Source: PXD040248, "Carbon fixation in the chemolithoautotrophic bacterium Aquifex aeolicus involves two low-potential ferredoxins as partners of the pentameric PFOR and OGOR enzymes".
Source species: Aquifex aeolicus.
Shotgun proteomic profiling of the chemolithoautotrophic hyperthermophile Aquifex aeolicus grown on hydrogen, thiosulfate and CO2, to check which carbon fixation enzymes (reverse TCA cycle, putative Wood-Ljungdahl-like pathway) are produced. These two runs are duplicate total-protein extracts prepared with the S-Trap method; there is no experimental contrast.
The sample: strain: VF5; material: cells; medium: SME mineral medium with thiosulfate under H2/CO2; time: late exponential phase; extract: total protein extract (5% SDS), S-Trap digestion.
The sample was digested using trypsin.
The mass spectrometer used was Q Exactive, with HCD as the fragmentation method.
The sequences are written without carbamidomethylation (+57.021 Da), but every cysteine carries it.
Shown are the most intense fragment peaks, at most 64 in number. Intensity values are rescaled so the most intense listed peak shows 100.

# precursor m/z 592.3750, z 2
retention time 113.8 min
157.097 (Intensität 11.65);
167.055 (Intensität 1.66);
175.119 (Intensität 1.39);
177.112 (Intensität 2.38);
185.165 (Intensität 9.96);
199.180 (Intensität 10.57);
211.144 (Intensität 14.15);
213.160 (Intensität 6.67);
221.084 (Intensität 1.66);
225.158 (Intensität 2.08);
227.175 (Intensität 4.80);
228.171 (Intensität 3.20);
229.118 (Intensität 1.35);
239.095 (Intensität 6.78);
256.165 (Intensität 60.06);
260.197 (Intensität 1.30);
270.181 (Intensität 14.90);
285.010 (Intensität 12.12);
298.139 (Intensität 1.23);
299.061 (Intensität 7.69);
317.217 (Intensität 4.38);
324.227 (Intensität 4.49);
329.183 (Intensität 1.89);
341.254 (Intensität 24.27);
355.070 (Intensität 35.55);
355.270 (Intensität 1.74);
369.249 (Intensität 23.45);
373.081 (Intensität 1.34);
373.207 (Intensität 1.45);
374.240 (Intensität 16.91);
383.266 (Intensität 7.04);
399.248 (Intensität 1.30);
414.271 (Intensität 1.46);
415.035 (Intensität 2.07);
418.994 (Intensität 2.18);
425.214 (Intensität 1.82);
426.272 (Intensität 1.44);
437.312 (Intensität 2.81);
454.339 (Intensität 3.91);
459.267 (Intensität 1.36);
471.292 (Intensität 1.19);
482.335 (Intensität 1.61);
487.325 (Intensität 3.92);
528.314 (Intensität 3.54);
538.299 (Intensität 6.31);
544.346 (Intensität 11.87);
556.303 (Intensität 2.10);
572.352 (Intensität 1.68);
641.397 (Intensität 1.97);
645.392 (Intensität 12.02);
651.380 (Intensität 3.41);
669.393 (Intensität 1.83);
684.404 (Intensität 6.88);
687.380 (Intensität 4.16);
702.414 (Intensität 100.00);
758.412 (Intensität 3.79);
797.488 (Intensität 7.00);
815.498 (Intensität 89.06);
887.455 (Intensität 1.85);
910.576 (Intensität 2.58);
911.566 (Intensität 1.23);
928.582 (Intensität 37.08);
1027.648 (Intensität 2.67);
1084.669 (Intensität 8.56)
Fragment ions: y2 +LK = 260.197, y3 +G = 317.217, y4 +G = 374.240, y5 +I = 487.325, y6 +G = 544.346, y7 +T = 645.392, y8 +G = 702.414, y9 +I = 815.498, y10 +I = 928.582, y11 +V = 1027.648, y12 +G = 1084.669, b2 +VG = 157.097, b3 +V = 256.165, b4 +I = 369.249, b5 +I = 482.335, y8-H2O = 684.404, y9-H2O = 797.488, y9-H2O++ = 399.248, y10-H2O = 910.576, a3 = 228.171, a4 = 341.254, a5 = 454.339, internal VI-CO = 185.165, internal II-CO = 199.180, internal VI = 213.160, internal II = 227.175, internal GVI = 270.181, internal IGTG = 329.183, internal GVII = 383.266
Proposed sequence: VGVIIGTGIGGLK
Probability: 99%
Close rivals: none
PTMs: none | Theoretical neutral mass: 1182.7336 Da | Error: +1.6 ppm | Share of listed intensity explained: 77% | Cleavages seen: 11 of 12 | Organism: Aquifex aeolicus | Measured neutral mass: 1182.735 Da | Stretches of unproven order: L12-K13